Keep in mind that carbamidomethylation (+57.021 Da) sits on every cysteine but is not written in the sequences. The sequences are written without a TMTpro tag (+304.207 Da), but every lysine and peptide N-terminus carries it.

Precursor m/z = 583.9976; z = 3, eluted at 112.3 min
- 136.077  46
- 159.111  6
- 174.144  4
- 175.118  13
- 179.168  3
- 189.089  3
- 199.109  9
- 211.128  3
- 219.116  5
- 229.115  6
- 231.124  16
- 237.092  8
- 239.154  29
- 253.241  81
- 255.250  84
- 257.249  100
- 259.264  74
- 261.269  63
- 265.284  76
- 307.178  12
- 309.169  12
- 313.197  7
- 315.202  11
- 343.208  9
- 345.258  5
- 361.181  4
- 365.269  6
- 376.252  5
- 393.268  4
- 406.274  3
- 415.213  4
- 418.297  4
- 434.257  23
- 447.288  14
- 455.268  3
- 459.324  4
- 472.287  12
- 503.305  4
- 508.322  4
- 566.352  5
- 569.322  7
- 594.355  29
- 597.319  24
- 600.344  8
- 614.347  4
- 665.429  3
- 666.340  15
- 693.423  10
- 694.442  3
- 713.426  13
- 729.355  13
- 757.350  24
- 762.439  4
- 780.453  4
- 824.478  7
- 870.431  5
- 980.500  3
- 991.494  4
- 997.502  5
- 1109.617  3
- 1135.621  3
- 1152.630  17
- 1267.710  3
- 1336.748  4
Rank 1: AAFVSEQLQPLSR
Certainty: good, 90%
Next best: none found
Mods: only the fixed ones
Monoisotopic mass: 1748.9746 Da
Precursor error: -2.1 ppm
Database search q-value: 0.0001
Protein match: Integrin alpha-3 (ITGA3, P17852)
Annotated peaks:
* 175.12 = y1
* 376.25 = b1
* 447.29 = b2
* 472.29 = y4
* 594.36 = b3
* 600.34 = y5
* 665.43 = a4
* 693.42 = b4
* 713.43 = y6
* 762.44 = b5-H2O
* 780.45 = b5

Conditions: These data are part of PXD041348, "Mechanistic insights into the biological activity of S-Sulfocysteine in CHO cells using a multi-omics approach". The biological source of the sample is Cricetulus griseus. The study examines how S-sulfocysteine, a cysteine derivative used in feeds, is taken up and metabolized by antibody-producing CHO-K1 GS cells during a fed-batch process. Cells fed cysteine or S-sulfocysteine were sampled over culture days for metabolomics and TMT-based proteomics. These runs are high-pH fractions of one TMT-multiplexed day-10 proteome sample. The sample: run type: fraction series; strain: CHO-K1 GS; material: cells; extract: tryptic peptides, high pH reversed-phase fraction; fraction: fraction 3. Digestion was done with trypsin. The data come from timsTOF Pro.